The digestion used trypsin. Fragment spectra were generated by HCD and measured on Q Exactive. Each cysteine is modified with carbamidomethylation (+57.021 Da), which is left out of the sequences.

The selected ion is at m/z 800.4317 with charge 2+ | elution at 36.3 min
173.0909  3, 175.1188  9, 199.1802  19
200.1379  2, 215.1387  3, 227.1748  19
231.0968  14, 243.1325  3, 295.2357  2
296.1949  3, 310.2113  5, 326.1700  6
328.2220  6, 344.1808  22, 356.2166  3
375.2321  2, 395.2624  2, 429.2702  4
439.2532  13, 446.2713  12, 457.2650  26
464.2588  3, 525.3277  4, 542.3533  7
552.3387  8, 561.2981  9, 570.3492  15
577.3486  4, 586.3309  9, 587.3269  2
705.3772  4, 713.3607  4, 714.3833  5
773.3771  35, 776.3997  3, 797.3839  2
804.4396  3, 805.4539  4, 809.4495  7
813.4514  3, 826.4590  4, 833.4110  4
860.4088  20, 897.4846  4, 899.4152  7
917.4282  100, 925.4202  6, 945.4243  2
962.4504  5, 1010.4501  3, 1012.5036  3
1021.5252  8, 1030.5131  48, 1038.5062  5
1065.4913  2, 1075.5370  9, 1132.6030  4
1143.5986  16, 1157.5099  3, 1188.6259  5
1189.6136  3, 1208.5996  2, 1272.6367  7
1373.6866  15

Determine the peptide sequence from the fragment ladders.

A neutral mass of 1598.849 Da follows from the precursor at m/z 800.4317 with charge 2+.

y ions in order from the C-terminus, measured from water plus a proton (19.018):
y1 175.1188: +156.1010 = R
y3 375.2321: +200.1133 = a gap, perhaps L/I + S, or T + V
y4 446.2713: +71.0392 = A
y5 561.2981: +115.0268 = D
y7 773.3771: +212.0790 = a gap, perhaps D + P
y8 860.4088: +87.0317 = S
y9 917.4282: +57.0194 = G
y10 1030.5131: +113.0849 = L/I
y11 1143.5986: +113.0855 = L/I
y12 1272.6367: +129.0381 = E
y13 1373.6866: +101.0499 = T
Step from the last y ion to MH+: 226.17 = a gap consistent with L/I + L/I

b ladder from the N-terminus, baseline proton = 1.007:
b2 227.1748: +226.1675 = a gap consistent with L/I + L/I
b3 328.2220: +101.0472 = T
b4 457.2650: +129.0430 = E
b5 570.3492: +113.0842 = L/I

What the steps support is [gap 226.1675]TELLGS[gap 212.0790]DA[gap 200.1133]R; they leave the rest open. L = Leu or Ile.

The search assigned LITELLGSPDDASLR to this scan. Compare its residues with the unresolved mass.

226.1675: LI, 226.168 by calculation
212.0790: PD, 212.080 by calculation
200.1133: SL, 200.116 by calculation
The whole peptide comes to 1598.852 Da, against 1598.849 measured.

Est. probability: 0.99
Labelled peaks:
y9 917.43
y10 1030.51
y7 773.38
b4 457.27
internal ITE 344.18
y8 860.41
a2 199.18
b2 227.17
y11 1143.60
y13 1373.69
b5 570.35
internal TE 231.10
b4-H2O 439.25
y4 446.27
y5 561.30
y1 175.12
b5-H2O 552.34
y12 1272.64
a5 542.35
y9-H2O 899.42
internal ITE-H2O 326.17
b3 328.22
b3-H2O 310.21
a4 429.27
internal IT 215.14
y10-H2O 1012.50
internal ELL 356.22
internal EL 243.13
y3 375.23